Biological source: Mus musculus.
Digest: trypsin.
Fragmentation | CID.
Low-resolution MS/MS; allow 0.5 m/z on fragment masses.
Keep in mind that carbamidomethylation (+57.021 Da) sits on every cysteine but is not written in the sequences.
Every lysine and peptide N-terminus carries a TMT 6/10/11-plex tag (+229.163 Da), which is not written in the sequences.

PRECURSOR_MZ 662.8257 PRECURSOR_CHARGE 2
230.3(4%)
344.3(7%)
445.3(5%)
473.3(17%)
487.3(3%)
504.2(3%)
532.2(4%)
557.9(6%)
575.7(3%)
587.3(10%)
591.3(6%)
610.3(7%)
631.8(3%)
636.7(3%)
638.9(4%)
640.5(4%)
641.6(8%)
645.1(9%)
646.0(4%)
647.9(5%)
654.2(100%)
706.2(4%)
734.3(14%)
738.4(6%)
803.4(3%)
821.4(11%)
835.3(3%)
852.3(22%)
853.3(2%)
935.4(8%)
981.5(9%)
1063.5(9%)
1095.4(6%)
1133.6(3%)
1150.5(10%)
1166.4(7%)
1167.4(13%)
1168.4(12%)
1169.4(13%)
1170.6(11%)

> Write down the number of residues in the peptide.
Residue count: 9.

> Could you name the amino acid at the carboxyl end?
R (arginine).

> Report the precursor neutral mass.
1323.637 Da, the result of (m/z minus 1.00728) times 2.

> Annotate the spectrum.
- 504.2: y4
- 591.3: y5 +S
- 738.4: y6 +F
- 852.3: y7 +N
- 981.5: y8 +E
- 344.3: b1 +N
- 473.3: b2 +E
- 587.3: b3 +N
- 734.3: b4 +F
- 821.4: b5 +S
- 935.4: b6 +N
- 1063.5: b7 +Q
- 1150.5: b8 +S
- 487.3: y4-17
- 835.3: y7-17
- 803.4: b5-18
- 1133.6: b8-17
- 445.3: a2
- 654.2: parent-18^2
- 853.3: y7+i

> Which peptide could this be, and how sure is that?
NENFSNQSR [high]